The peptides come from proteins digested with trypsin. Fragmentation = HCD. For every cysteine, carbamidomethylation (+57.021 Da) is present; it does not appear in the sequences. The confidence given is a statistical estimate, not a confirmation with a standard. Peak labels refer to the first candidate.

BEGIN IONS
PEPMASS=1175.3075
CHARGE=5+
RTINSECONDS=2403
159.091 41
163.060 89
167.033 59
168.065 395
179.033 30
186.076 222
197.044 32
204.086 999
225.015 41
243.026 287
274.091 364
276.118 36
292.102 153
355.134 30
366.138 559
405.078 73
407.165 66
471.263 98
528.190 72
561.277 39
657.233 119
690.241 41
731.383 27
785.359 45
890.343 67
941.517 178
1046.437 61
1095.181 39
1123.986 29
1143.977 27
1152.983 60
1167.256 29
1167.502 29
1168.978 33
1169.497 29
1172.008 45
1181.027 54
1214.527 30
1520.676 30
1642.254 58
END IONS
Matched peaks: no assignments
Likeliest peptide: unknown